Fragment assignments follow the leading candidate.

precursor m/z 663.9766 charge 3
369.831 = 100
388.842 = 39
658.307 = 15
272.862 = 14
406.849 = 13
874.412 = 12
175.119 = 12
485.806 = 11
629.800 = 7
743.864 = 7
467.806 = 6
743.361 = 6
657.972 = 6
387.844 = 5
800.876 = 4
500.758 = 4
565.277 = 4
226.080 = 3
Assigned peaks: y1 175.119, y8^2 500.758, y9^2 565.277, y10^2 629.800, y12^2 743.361, y13^2 800.876, y14^2 874.412, b2-NH3 226.080, parent-H2O^3 657.972, parent-NH3^3 658.307, y12^2 M+1 743.864
Proposed peptides:
- QNFDNIEETGNRYPHR	strong, 90%
Modifications: none | Elemental formula: C84H124N28O29 | Calculated mass: 1988.9089 Da | Cleavages seen: 7 of 15 | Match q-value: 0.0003 | From protein: Clustered mitochondria protein 1 (CLU1, Q03690) | Location: 598-613 | Taxon: Saccharomyces cerevisiae

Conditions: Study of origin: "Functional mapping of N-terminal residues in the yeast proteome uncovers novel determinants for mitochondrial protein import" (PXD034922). This sample is of Saccharomyces cerevisiae origin. Sample conditions: strain: BY4741; material: cells; genotype: ARD1-protein A tagged; treatment: bait Ard1p (NatA); extract: IgG affinity purification of translating ribosomes (sel-TRAP). The enzyme used for digestion was trypsin. Precursors were fragmented using HCD; instrument: Q Exactive.